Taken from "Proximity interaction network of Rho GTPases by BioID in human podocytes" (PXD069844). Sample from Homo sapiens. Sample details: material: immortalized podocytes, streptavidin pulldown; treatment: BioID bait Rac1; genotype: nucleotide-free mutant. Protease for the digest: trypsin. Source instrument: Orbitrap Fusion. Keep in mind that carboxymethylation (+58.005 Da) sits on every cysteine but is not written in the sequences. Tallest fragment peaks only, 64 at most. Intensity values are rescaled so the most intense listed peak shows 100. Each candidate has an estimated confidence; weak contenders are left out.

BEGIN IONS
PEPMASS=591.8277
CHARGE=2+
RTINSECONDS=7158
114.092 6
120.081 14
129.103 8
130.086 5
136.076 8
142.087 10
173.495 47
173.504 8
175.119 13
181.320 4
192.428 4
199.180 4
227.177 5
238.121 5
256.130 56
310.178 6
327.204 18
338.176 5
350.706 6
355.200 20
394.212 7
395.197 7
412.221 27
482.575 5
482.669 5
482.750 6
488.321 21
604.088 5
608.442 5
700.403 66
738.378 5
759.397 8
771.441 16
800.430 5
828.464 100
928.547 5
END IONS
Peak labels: 175.119 -> y1; 488.321 -> y4; 700.403 -> y6; 350.706 -> y6^2+; 771.441 -> y7; 828.464 -> y8; 142.087 -> b1; 256.130 -> b2; 355.200 -> b3; 412.221 -> b4; 238.121 -> b2-18; 338.176 -> b3-17; 394.212 -> b4-18; 395.197 -> b4-17; 114.092 -> a1; 327.204 -> a3
Hits:
1) [Formyl]-LNVGAPDVTLR, fairly high, 90%
Modified residues: formylation on the N-terminus; Chemical formula: C51H87N15O17; Calculated mass: 1181.6404 Da; Mass error: +0.3 ppm; Explained intensity: 70%; Backbone bonds with an ion: 7 of 10; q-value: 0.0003; Source protein: Neuroblast differentiation-associated protein AHNAK (AHNAK, Q09666); Location: 5356-5366; Protein's organism: Homo sapiens; Order not shown by the fragments: P6-D7, V8-L10